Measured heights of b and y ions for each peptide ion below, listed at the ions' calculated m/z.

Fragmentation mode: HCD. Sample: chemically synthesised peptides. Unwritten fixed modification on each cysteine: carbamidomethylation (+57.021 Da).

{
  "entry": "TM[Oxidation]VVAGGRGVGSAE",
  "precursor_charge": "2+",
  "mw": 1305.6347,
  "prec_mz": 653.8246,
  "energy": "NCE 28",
  "productMz": [148.060, 219.098, 249.090, 306.130, 348.159, 363.151, 423.219, 430.715, 447.227, 462.219, 472.753, 480.249, 501.263, 518.264, 519.241, 529.783, 544.779, 575.286, 580.298, 603.301, 632.307, 675.342, 732.363, 788.408, 789.385, 845.430, 860.422, 944.498, 959.490, 1001.520, 1058.559, 1088.552, 1159.589],
  "height": [54, 94, 968, 21, 846, 77, 13, 6, 324, 10, 25, 7, 26, 126, 33, 20, 69, 16, 50, 18, 6, 20, 92, 31, 587, 14, 999, 120, 693, 33, 649, 48, 17],
  "ann": ["y1", "y2", "b2", "y3", "b3", "y4", "b9^2", "y10^2", "b4", "y5", "b10^2", "y11^2", "b11^2", "b5", "y6", "y12^2", "b12^2", "b6", "b13^2", "y13^2", "b7", "y7", "y8", "b8", "y9", "b9", "y10", "b10", "y11", "b11", "y12", "b12", "b13"]
}

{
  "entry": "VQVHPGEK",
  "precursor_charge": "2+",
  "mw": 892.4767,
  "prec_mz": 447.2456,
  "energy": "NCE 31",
  "productMz": [147.113, 228.134, 333.177, 430.230, 567.289, 666.357, 794.416],
  "height": [148, 572, 90, 999, 309, 551, 123],
  "ann": ["y1", "b2", "y3", "y4", "y5", "y6", "y7"]
}

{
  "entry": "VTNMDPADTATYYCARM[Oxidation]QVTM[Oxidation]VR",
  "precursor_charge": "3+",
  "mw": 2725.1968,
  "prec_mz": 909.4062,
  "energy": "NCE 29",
  "productMz": [175.119, 201.123, 315.166, 561.234, 805.368, 855.892, 891.410, 941.934, 999.448, 1034.966, 1083.492, 1141.006, 1206.526, 1263.548],
  "height": [40, 74, 200, 110, 49, 66, 150, 137, 94, 85, 999, 255, 74, 77],
  "ann": ["y1", "b2", "b3", "b5", "y12^2", "y13^2", "y14^2", "y15^2", "y16^2", "y17^2", "y18^2", "y19^2", "y20^2", "y21^2"]
}

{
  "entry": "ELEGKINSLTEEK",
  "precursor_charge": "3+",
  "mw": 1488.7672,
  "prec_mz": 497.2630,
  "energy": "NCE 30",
  "productMz": [147.113, 203.103, 243.134, 253.626, 276.155, 310.169, 405.198, 506.246, 531.295, 559.806, 619.330, 624.328, 680.870, 706.362, 820.405, 933.489],
  "height": [198, 14, 87, 42, 354, 10, 142, 999, 113, 687, 208, 463, 40, 339, 512, 372],
  "ann": ["y1", "y3^2", "b2", "y4^2", "y2", "y5^2", "y3", "y4", "y9^2", "y10^2", "y5", "y11^2", "y12^2", "y6", "y7", "y8"]
}

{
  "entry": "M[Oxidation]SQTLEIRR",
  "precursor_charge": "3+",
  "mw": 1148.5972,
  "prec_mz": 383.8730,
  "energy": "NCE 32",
  "productMz": [175.119, 222.656, 287.177, 343.719, 394.243, 444.304, 458.272, 501.788, 573.347],
  "height": [999, 906, 223, 526, 549, 42, 280, 381, 72],
  "ann": ["y1", "y3^2", "y4^2", "y5^2", "y6^2", "y3", "y7^2", "y8^2", "y4"]
}

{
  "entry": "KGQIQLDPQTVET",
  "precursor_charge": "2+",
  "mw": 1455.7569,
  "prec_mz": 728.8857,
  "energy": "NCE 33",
  "productMz": [120.066, 186.124, 249.108, 314.182, 348.177, 392.222, 427.266, 440.748, 504.777, 555.301, 668.409, 674.336, 783.436, 880.489, 1008.547, 1109.595, 1208.663],
  "height": [65, 11, 63, 35, 17, 27, 103, 29, 39, 175, 168, 34, 999, 38, 165, 126, 64],
  "ann": ["y1", "b2", "y2", "b3", "y3", "b7^2", "b4", "b8^2", "b9^2", "b10^2", "b6", "y6", "b7", "b8", "b9", "b10", "b11"]
}

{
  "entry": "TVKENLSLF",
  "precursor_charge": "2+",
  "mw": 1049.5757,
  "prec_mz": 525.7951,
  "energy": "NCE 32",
  "productMz": [166.086, 201.123, 279.170, 286.656, 343.198, 366.202, 386.714, 425.737, 443.256, 458.261, 572.304, 685.388, 722.372, 772.420, 850.467, 885.504, 949.535],
  "height": [999, 281, 354, 8, 38, 16, 76, 8, 10, 65, 444, 364, 4, 287, 238, 86, 8],
  "ann": ["y1", "b2", "y2", "b5^2", "b6^2", "y3", "b7^2", "y7^2", "b8^2", "b4", "b5", "b6", "y6", "b7", "y7", "b8", "y8"]
}

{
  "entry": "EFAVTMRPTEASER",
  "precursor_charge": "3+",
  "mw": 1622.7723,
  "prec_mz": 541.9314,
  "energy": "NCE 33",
  "productMz": [175.119, 277.118, 304.162, 348.155, 391.194, 395.190, 447.224, 462.231, 473.241, 517.260, 538.761, 548.271, 581.782, 589.285, 591.273, 617.300, 638.819, 674.338, 692.321, 747.872, 789.374, 1162.556],
  "height": [82, 57, 5, 26, 10, 12, 3, 45, 45, 1, 178, 3, 5, 999, 11, 6, 292, 410, 8, 26, 81, 1],
  "ann": ["y1", "b2", "y2", "b3", "y3", "y7^2", "b4", "y4", "y8^2", "b9^2", "y9^2", "b5", "b10^2", "y10^2", "y5", "b11^2", "y11^2", "y12^2", "y6", "y13^2", "y7", "b10"]
}

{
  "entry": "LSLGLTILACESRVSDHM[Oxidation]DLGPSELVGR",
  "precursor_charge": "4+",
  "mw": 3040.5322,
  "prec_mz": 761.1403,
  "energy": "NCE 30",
  "productMz": [175.119, 201.123, 232.140, 331.209, 371.229, 379.214, 444.293, 484.313, 573.336, 585.361, 660.367, 663.827, 720.665, 721.341, 744.344, 757.420, 757.424, 762.380, 764.857, 782.039, 814.442, 819.734, 853.416, 891.111, 892.441, 904.451, 910.118, 927.526, 935.957, 937.474, 947.813, 956.481, 976.823, 1000.479, 1000.501, 1042.553, 1080.494, 1114.556, 1116.013, 1143.067, 1172.555, 1189.588, 1191.593, 1229.097, 1279.620, 1326.647],
  "height": [80, 722, 114, 75, 351, 62, 149, 61, 64, 69, 88, 239, 69, 85, 272, 585, 585, 92, 46, 477, 999, 340, 730, 226, 113, 255, 675, 571, 92, 39, 305, 90, 144, 156, 156, 370, 356, 35, 626, 37, 626, 127, 50, 109, 116, 136],
  "ann": ["y1", "b2", "y2", "y3", "b4", "y7^2", "y4", "b5", "y5", "b6", "y6", "y12^2", "y19^3", "y13^2", "y20^3", "y7", "b14^2", "b21^3", "y14^2", "y21^3", "y8", "y22^3", "y23^3", "y24^3", "y16^2", "b25^3", "y25^3", "y9", "y17^2", "b26^3", "y26^3", "b27^3", "y27^3", "y18^2", "b18^2", "y10", "y19^2", "b20^2", "y20^2", "b21^2", "y21^2", "y11", "b22^2", "y22^2", "y23^2", "y12"]
}

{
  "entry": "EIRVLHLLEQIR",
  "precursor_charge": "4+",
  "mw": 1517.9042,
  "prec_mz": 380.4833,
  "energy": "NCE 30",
  "productMz": [175.119, 288.203, 374.727, 399.235, 416.262, 431.269, 545.304, 552.332, 611.388, 748.446],
  "height": [999, 586, 306, 759, 140, 219, 107, 76, 77, 122],
  "ann": ["y1", "y2", "b6^2", "b3", "y3", "b7^2", "y4", "b9^2", "b5", "b6"]
}

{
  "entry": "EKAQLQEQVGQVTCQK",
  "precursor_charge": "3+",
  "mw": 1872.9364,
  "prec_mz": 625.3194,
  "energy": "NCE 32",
  "productMz": [147.113, 258.145, 268.628, 275.171, 285.666, 318.163, 329.182, 349.695, 410.703, 414.217, 435.202, 457.241, 460.237, 478.246, 527.780, 536.250, 556.291, 570.325, 620.320, 635.318, 698.383, 709.359, 763.377, 820.398, 827.426, 919.467, 955.484, 1047.525, 1054.553, 1111.574, 1176.568],
  "height": [48, 117, 6, 78, 6, 8, 41, 6, 10, 46, 235, 70, 21, 35, 26, 546, 6, 74, 9, 421, 98, 16, 128, 999, 102, 300, 180, 34, 35, 21, 44],
  "ann": ["y1", "b2", "y4^2", "y2", "b5^2", "y5^2", "b3", "b6^2", "y7^2", "b7^2", "y3", "b4", "y8^2", "b8^2", "b9^2", "y4", "b10^2", "b5", "b11^2", "y5", "b6", "y12^2", "y6", "y7", "b7", "y8", "b8", "y9", "b9", "b10", "y10"]
}

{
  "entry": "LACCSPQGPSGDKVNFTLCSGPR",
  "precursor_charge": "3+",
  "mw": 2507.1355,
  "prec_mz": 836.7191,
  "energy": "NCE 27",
  "productMz": [185.128, 345.159, 576.256, 689.340, 725.859, 790.388, 817.333, 817.901, 846.412, 874.355, 910.441, 937.456, 958.968, 1002.484, 1051.499, 1082.499, 1162.514, 1198.033],
  "height": [99, 171, 58, 49, 70, 134, 50, 163, 413, 55, 55, 91, 999, 396, 137, 425, 320, 102],
  "ann": ["b2", "b3", "y5", "y6", "y13^2", "y7", "b7", "y15^2", "y16^2", "b8", "y17^2", "y8", "y18^2", "y19^2", "y9", "y20^2", "y21^2", "y22^2"]
}